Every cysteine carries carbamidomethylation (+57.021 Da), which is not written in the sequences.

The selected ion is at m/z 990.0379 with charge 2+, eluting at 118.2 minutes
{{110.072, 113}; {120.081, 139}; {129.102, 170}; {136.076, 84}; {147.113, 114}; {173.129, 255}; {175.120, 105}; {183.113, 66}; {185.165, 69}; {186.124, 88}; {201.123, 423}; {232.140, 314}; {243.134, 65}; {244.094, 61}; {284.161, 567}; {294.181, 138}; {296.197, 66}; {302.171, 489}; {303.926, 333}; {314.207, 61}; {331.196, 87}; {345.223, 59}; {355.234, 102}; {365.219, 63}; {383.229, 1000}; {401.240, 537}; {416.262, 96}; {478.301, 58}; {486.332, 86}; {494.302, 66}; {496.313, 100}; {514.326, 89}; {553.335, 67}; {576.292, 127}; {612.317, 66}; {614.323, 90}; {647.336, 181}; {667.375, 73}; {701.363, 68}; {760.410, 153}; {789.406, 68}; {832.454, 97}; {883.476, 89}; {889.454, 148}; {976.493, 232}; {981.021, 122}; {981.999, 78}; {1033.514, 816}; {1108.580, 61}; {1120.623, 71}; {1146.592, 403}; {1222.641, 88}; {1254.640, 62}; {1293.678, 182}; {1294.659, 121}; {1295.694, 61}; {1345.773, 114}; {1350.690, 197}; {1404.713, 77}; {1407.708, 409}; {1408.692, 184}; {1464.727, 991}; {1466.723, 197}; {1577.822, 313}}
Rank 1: NVEGFSPKPMTLLASLFK
How sure: 90%
Modifications: none
Matched intensity: 9%
Backbone bonds with an ion: 6 of 17
Ion assignments:
147.113  y1
294.181  y2
494.302  y4
1120.623  y10
1345.773  y12
883.476  y16 2+
129.102  y1-H2O
186.124  a2
981.021  precursor-H2O 2+
120.081  imm(F)
Probably co-isolated: SITVIGGGFLGSELACALGR/2 at m/z 989.53, with y1 175.120, b2 201.123, y2 232.140, b3 302.171, y3 345.223, b4 401.240, y4 416.262, y5 576.292, y7 760.410, b9 832.454, y8 889.454, y11 1146.592, y14 1407.708, y15 1464.727

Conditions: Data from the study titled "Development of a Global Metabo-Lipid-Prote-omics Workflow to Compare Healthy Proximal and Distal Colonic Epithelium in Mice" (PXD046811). Sample: Mus musculus. The sample: genotype: wild type; health: healthy. The sample was digested using trypsin. The fragmentation method was HCD, and the measurements were made on Q Exactive HF-X.